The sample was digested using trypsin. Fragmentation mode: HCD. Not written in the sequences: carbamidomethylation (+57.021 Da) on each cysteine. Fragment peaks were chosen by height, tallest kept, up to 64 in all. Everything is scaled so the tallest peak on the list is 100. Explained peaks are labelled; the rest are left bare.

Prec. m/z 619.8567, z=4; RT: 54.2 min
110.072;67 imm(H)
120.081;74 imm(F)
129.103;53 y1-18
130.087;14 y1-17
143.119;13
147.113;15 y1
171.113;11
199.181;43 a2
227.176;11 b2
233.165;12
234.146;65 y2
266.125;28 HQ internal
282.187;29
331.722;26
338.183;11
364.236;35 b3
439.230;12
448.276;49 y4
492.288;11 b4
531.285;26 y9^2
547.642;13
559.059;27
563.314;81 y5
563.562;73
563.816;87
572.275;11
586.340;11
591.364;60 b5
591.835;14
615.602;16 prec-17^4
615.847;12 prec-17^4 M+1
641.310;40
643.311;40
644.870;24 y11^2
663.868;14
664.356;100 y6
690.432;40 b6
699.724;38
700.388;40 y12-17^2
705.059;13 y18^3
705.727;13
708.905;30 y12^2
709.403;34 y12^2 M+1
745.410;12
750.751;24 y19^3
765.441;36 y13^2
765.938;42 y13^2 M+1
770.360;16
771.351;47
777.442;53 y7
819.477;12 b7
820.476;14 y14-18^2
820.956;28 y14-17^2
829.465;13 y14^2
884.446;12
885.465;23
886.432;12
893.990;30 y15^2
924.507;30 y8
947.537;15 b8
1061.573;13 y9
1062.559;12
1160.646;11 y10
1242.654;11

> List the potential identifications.
LLHQVVEQLQKVHFITDTLSK (confident)